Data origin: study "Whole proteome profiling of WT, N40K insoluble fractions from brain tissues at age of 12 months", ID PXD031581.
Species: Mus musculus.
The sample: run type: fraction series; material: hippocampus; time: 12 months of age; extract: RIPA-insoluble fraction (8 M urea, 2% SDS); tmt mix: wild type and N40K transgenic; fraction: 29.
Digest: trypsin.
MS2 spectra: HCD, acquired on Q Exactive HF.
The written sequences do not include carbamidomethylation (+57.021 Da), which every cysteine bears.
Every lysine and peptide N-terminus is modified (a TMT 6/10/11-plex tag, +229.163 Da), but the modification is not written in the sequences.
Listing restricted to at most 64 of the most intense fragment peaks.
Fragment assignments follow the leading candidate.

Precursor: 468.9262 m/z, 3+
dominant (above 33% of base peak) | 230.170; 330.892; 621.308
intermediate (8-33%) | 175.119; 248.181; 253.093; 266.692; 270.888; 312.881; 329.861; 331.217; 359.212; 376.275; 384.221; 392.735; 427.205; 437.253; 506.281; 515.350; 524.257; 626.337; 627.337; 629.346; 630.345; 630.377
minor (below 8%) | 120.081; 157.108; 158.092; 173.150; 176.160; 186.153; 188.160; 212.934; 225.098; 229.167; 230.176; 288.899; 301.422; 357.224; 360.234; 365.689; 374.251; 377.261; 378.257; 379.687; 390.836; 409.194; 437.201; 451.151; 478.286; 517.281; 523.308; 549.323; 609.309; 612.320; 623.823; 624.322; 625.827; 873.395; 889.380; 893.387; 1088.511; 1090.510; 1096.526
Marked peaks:
- y1 +K, 376.28
- y2++ +R, 266.69
- y4++ +HD, 392.74
- b1 +E, 359.21
- b2 +F, 506.28
- b3 +D, 621.31
- b4++ +H, 379.69
- b5 +D, 873.40
- b5++, 437.20
- y2-NH3, 515.35
- y3-NH3, 630.38
- y4-NH3++, 384.22
- a1, 331.22
- a2, 478.29
- internal HDR, 409.19
- immonium F, 120.08
- cleaved tag, 230.17
Peptide candidates:
  EFDHDRK | confident, 99%
Elemental formula: C56[13C]8H99N15[15N]2O18
Monoisotopic mass: 1403.7563 Da
Error: +0.3 ppm
Share of listed intensity explained: 53%
Protein: Microtubule-associated protein 2 (Map2, P20357)
Position in protein: 951-957
Neutral mass: 1403.757 Da
Residues whose order the peaks leave open: none